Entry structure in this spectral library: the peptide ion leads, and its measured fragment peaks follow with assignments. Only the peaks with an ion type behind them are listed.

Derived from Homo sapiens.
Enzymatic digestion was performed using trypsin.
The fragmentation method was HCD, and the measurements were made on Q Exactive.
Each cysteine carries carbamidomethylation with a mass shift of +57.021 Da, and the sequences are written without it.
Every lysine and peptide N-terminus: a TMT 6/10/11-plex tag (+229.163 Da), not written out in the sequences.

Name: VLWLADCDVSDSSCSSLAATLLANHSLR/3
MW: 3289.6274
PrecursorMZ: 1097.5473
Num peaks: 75
110.071 84 Imm-H
133.042 338 Imm-C(cam)
157.060 114 internal SS-H2O
173.128 50 internal SL-CO
175.071 80 internal SS
175.118 222 y1
185.055 65 internal SD-H2O
187.070 45 internal AD
187.107 105 internal VS
201.123 47 internal SL
203.065 157 internal SD
215.102 43 internal DV
220.074 57 internal SC-CO
230.058 44 internal SC-H2O
230.169 218 whole tag
244.128 50 internal AAT
248.069 162 internal SC
252.108 49 internal NH
272.086 96 internal SDS-H2O
276.063 262 internal DC
288.201 66 y2
290.097 105 internal SDS
300.153 48 internal LAD
300.169 50 internal LW
301.242 118 a1
302.133 44 internal DVS
317.090 171 internal SSC-H2O
329.237 383 b1
335.100 100 internal SSC
375.131 56 internal CDV
375.233 180 y3
391.090 254 internal DCD
442.321 661 b2
462.126 179 internal ADCD
462.162 49 internal CDVS
495.264 87 y4-NH3
512.292 219 y4
600.403 105 a3
609.307 93 y5-NH3
626.334 258 y5
628.400 833 b3
680.344 58 y6-NH3
697.370 528 y6
713.488 75 a4
741.483 983 b4
793.429 59 y7-NH3
810.454 523 y7
812.520 692 b5
923.537 336 y8
927.546 621 b6
1007.561 63 y9-NH3
1024.585 506 y9
1059.580 60 a7
1077.609 48 y10-H2O
1078.599 75 y10-NH3
1087.576 149 b7
1095.621 743 y10
1149.638 79 y11-NH3
1166.658 858 y11
1202.603 999 b8
1273.677 59 a9
1279.742 241 y12
1301.671 491 b9
1366.776 239 y13
1388.703 154 b10
1453.805 238 y14
1503.729 255 b11
1590.762 105 b12
1613.835 131 y15
1659.779 60 b13-H2O
1677.788 57 b13
1700.865 98 y16
1787.899 72 y17
1902.935 50 y18
1989.961 69 y19
P(correct): 99%